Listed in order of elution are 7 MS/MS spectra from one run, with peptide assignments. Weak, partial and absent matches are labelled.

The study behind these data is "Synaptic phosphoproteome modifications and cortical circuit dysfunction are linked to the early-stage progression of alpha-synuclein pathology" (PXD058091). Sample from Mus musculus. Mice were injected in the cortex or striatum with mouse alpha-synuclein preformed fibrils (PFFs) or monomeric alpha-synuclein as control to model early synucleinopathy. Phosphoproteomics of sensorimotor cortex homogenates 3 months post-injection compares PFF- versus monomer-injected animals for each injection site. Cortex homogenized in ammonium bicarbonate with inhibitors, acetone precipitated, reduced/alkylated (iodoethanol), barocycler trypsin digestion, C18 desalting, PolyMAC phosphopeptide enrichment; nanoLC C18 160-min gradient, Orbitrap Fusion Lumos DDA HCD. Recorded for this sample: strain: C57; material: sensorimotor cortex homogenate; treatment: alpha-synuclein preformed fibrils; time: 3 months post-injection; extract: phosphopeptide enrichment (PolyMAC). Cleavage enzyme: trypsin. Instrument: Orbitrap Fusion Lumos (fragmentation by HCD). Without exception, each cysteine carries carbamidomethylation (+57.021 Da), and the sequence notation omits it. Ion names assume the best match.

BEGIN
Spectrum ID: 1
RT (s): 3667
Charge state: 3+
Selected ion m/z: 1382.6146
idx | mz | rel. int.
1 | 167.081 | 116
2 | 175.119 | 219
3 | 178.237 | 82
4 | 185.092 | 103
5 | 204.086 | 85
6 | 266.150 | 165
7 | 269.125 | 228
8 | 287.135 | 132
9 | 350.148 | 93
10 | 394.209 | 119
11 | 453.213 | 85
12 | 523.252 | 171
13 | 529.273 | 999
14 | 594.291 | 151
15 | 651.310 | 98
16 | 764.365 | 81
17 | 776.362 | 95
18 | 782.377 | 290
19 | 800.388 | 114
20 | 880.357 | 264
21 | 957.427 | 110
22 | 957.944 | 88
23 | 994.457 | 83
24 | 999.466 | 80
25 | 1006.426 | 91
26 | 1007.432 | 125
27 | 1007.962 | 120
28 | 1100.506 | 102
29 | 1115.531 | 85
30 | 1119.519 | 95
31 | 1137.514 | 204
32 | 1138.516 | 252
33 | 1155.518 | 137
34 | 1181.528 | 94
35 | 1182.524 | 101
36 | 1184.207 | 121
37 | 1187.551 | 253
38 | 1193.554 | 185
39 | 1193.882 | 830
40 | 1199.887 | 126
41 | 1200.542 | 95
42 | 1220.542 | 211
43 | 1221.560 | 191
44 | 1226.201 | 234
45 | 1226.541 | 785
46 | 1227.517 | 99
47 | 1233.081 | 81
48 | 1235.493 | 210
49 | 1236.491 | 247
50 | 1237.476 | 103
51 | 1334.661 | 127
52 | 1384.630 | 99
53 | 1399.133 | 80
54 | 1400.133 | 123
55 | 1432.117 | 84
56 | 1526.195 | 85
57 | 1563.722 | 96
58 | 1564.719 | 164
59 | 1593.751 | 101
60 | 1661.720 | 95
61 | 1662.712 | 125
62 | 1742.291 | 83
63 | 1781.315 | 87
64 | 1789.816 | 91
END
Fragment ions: 175.119 -> y1, 266.150 -> PPA internal, 269.125 -> b3-H2O, 287.135 -> b3, 350.148 -> PDH internal, 394.209 -> PPAQ internal, 453.213 -> b5-H2O, 523.252 -> PPAQE internal, 529.273 -> y4, 594.291 -> PPAQEA internal, 782.377 -> y7-H3PO4, 880.357 -> y7, 1137.514 -> y10-H3PO4, 1138.516 -> y10-H3PO4 13C, 1235.493 -> y10, 1236.491 -> y10 13C, 1563.722 -> y14-H3PO4, 1564.719 -> y14-H3PO4 13C, 1661.720 -> y14, 1662.712 -> y14 13C
First choice: ASQPSPPAQEAGYSTLAQSYTPDHPSELPEEPSS(ph)PQER, probability 45%; alternatively ASQPSPPAQEAGYSTLAQSYTPDHPSELPEEPS(ph)SPQER, probability 15%
The peaks do not settle the modification site.
Observed mass: 4144.822 Da

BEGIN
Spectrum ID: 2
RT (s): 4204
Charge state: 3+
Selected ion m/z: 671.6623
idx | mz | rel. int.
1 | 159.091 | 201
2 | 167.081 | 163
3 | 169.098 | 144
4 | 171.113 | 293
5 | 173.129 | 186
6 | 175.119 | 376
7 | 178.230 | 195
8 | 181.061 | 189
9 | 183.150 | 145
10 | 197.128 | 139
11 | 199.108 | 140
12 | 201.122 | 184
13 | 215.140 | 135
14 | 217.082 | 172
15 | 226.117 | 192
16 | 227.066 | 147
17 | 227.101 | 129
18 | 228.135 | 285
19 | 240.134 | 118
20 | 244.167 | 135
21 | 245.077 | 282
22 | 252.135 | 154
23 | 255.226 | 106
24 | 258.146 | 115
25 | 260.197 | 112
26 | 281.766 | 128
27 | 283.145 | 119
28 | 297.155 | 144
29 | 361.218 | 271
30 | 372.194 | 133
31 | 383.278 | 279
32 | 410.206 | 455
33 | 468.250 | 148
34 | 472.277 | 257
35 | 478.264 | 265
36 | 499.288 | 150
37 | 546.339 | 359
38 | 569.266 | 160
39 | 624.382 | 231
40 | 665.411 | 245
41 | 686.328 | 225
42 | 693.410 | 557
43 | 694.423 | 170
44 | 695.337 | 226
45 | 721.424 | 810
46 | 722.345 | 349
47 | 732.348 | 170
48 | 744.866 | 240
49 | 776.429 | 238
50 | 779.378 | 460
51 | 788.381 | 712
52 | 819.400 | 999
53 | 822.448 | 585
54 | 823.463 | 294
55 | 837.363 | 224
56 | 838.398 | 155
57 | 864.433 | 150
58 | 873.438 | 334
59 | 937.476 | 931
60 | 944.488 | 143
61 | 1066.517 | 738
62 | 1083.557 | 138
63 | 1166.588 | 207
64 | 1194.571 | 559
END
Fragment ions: 171.113 -> PT-CO internal, 197.128 -> TL-H2O internal, 199.108 -> PT internal, 215.140 -> TL internal, 217.082 -> ED-CO internal, 226.117 -> QP internal, 227.066 -> ED-H2O internal, 244.167 -> y2, 245.077 -> ED internal, 361.218 -> y7-H3PO4++, 383.278 -> b3, 410.206 -> y7++, 546.339 -> b4, 624.382 -> y6-H3PO4, 665.411 -> a5, 686.328 -> b11-NH3++, 693.410 -> b5, 721.424 -> y7-H3PO4, 722.345 -> y6, 819.400 -> y7, 822.448 -> b6, 937.476 -> b7, 1066.517 -> b8, 1166.588 -> a9, 1194.571 -> b9
First choice: RLIYFEDEQPPTLS(ph)PK, probability 95%
Modified residues: phosphorylation on S14 | Observed mass: 2011.965 Da

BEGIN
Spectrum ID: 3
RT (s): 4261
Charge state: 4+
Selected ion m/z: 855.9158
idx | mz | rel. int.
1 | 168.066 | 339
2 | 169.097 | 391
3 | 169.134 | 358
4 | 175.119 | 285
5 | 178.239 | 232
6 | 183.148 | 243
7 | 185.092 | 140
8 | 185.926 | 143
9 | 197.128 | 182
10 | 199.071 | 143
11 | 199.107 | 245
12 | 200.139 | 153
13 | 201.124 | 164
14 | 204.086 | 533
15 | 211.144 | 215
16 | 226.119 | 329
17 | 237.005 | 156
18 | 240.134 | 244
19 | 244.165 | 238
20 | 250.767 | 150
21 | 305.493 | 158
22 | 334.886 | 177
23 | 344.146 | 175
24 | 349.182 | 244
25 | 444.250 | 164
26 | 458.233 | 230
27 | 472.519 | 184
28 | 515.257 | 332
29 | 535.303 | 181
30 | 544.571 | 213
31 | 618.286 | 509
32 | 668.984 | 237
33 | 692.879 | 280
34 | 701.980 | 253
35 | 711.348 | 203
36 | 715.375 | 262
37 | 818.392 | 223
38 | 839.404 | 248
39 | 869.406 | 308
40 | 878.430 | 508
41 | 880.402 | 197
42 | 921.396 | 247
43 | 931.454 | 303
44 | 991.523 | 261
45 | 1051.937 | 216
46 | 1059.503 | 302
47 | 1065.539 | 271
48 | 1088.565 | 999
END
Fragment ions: 175.119 -> y1, 200.139 -> b2, 226.119 -> PAG internal, 349.182 -> y7-H2O++, 458.233 -> y4, 515.257 -> y5, 544.571 -> b16+++, 715.375 -> y7, 878.430 -> y8, 991.523 -> y9, 1051.937 -> b21-H2O++, 1088.565 -> y10
First choice: KAS(ph)NPAGSGPNHHAPQLSSDSVLPLYSLGPGER, probability 35%; alternatively KASNPAGS(ph)GPNHHAPQLSSDSVLPLYSLGPGER, probability 20%; alternatively KASNPAGSGPNHHAPQLSSDS(ph)VLPLYSLGPGER, probability 10%; alternatively KASNPAGSGPNHHAPQLS(ph)SDSVLPLYSLGPGER, probability 10%
The peaks do not settle the modification site.
Observed mass: 3419.634 Da

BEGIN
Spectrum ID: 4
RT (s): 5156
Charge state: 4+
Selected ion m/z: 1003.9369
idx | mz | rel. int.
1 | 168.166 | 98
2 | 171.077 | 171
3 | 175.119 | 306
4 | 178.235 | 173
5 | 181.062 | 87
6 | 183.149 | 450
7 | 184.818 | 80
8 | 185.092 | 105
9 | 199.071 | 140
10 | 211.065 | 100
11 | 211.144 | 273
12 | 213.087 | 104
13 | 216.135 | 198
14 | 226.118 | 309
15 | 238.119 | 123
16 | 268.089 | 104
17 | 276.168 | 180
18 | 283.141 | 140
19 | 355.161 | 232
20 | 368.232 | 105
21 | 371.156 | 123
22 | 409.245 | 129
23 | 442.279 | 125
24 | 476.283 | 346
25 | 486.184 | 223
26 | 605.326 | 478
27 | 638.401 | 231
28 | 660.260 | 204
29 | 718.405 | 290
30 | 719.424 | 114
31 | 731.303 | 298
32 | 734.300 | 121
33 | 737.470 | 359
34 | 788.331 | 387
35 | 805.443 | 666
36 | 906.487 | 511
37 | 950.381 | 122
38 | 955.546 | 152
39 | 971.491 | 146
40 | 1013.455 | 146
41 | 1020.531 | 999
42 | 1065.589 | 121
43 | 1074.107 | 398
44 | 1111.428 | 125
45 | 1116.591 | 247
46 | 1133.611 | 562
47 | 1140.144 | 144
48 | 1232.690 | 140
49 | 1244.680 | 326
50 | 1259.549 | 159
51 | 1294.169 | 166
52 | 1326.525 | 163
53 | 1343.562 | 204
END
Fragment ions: 175.119 -> y1, 185.092 -> PS internal, 216.135 -> b2, 226.118 -> PQ internal, 276.168 -> y2, 283.141 -> GPQ internal, 355.161 -> PQE internal, 371.156 -> PSAD internal, 476.283 -> y4, 486.184 -> PSADD internal, 605.326 -> y5, 660.260 -> b6-H3PO4, 718.405 -> y6, 731.303 -> b7-H3PO4, 788.331 -> b8-H3PO4, 805.443 -> y7, 906.487 -> y8, 1013.455 -> b10-H3PO4, 1020.531 -> y9, 1111.428 -> b10, 1116.591 -> y10-NH3, 1133.611 -> y10, 1232.690 -> y11, 1343.562 -> b13-H3PO4
First choice: KSMS(ph)EDAGPQESNPSADDFTSESTSDVLNTSLETVTR, probability 60%; alternatively KS(ph)MSEDAGPQESNPSADDFTSESTSDVLNTSLETVTR, probability 25%
The peaks do not settle the modification site.
Observed mass: 4011.718 Da

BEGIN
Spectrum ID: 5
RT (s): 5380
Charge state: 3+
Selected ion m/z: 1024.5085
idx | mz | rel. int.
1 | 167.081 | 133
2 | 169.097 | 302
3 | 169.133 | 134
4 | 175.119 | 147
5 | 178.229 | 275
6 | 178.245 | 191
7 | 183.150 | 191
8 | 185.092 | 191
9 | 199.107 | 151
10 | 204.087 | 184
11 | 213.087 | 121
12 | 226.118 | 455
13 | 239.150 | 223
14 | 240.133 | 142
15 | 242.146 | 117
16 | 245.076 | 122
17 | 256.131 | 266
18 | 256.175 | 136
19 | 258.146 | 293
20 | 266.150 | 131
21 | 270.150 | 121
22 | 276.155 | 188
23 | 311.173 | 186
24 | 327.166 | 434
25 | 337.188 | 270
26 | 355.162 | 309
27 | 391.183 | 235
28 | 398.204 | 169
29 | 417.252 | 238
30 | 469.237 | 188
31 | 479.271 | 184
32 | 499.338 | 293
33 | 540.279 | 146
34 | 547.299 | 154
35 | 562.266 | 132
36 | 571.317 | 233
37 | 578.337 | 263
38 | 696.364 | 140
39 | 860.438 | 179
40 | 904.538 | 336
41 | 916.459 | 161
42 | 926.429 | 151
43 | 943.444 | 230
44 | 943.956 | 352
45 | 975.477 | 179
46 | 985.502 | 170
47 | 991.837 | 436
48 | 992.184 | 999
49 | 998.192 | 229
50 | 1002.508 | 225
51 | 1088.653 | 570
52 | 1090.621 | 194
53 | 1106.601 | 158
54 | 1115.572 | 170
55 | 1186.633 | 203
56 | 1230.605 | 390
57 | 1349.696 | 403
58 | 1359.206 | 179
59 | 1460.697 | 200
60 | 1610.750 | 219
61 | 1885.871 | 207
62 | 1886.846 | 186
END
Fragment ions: 239.150 -> b2-NH3, 256.175 -> b2, 258.146 -> y2-H2O, 276.155 -> y2, 355.162 -> PQE internal, 391.183 -> y3, 417.252 -> b9-H3PO4++, 479.271 -> b5-H3PO4, 578.337 -> b6-H3PO4, 860.438 -> b8, 904.538 -> b10-H3PO4, 943.444 -> y16++, 991.837 -> p-H3PO4+++, 1002.508 -> b10, 1088.653 -> b12-H3PO4, 1186.633 -> b12, 1230.605 -> y10, 1349.696 -> b26-H3PO4++, 1460.697 -> y12, 1885.871 -> y16
First choice: VRPGS(ph)VLAAALAPQEATEPVRDVSWDEK, probability 90%
Modified residues: phosphorylation on S5 | Observed mass: 3070.504 Da

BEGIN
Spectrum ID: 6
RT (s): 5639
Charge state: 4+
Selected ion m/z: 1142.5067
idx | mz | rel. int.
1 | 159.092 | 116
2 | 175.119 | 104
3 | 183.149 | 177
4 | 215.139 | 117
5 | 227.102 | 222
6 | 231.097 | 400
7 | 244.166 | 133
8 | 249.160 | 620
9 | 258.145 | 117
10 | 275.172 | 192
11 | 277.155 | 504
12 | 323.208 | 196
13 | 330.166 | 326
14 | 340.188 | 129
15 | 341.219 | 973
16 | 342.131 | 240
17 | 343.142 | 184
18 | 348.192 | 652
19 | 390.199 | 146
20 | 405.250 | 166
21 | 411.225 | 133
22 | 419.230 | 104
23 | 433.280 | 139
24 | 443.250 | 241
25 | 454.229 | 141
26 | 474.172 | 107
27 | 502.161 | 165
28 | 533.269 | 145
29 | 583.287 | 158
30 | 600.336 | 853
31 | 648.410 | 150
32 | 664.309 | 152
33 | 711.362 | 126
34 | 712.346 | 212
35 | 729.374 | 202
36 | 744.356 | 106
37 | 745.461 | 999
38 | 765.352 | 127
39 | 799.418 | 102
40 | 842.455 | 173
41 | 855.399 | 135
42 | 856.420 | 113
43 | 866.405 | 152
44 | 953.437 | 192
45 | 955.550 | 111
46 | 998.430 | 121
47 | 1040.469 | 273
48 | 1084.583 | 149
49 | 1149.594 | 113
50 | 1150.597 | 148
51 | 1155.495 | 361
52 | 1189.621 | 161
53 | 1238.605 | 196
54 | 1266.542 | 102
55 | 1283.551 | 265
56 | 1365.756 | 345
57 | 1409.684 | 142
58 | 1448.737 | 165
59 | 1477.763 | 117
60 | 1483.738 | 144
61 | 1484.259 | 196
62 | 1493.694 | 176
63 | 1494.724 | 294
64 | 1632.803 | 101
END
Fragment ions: 175.119 -> y1, 215.139 -> a2, 533.269 -> y4, 664.309 -> y5, 765.352 -> y6, 866.405 -> y7, 953.437 -> y8, 1040.469 -> y9, 1155.495 -> y10, 1283.551 -> y11, 1493.694 -> y13
First choice: EIAS(ph)PSS(ph)PVKVEVTITDQALESMPEDCPIQDSSTTMQTER, probability 40%; alternatively EIAS(ph)PS(ph)SPVKVEVTITDQALESMPEDCPIQDSSTTMQTER, probability 10%; alternatively EIAS(ph)PSSPVKVEVTITDQALES(ph)MPEDCPIQDSSTTMQTER, probability 5%; alternatively EIAS(ph)PSSPVKVEVT(ph)ITDQALESMPEDCPIQDSSTTMQTER, probability 5%
The peaks do not settle the modification site.
Observed mass: 4565.998 Da

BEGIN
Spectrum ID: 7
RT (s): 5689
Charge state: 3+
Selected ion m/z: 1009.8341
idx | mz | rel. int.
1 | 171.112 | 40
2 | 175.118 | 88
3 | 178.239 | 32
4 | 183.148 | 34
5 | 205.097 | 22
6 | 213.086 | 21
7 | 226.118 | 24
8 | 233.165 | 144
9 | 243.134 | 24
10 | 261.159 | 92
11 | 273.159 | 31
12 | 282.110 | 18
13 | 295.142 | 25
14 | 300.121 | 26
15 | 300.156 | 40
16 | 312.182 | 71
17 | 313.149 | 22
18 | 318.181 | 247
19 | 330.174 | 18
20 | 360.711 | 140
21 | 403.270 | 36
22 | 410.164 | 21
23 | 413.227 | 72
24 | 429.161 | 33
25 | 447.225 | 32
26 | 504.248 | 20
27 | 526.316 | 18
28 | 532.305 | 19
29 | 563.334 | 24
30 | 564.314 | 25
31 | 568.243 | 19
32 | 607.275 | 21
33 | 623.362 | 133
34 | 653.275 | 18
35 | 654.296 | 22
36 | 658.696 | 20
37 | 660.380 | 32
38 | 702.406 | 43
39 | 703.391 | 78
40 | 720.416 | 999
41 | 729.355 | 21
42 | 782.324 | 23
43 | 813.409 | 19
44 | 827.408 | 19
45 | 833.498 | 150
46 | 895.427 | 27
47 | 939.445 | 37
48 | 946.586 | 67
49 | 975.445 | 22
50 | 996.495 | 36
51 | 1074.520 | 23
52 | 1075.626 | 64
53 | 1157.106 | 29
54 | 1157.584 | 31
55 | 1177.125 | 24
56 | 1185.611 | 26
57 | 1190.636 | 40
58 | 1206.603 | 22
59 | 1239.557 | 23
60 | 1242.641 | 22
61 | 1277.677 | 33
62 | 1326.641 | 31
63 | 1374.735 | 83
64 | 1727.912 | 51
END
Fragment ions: 171.112 -> GL internal, 175.118 -> y1, 205.097 -> FG internal, 233.165 -> a2, 243.134 -> LE internal, 261.159 -> b2, 282.110 -> PSD-H2O internal, 300.121 -> PSD internal, 300.156 -> GLE internal, 312.182 -> y2, 313.149 -> PGSA internal, 318.181 -> b3, 360.711 -> y6++, 413.227 -> y3, 429.161 -> PSDE internal, 447.225 -> FGLE internal, 526.316 -> y4, 623.362 -> y5, 702.406 -> y6-H2O, 703.391 -> y6-NH3, 720.416 -> y6, 833.498 -> y7, 946.586 -> y8, 1075.626 -> y9, 1157.106 -> y24-H3PO4++, 1185.611 -> y25-H3PO4++, 1190.636 -> y10, 1277.677 -> y11, 1374.735 -> y12, 1727.912 -> y17-H3PO4
First choice: LFGLEGPGSASSVGGGLS(ph)PSDELLPPLTHR, probability 90%
Modified residues: phosphorylation on S18 | Observed mass: 3026.480 Da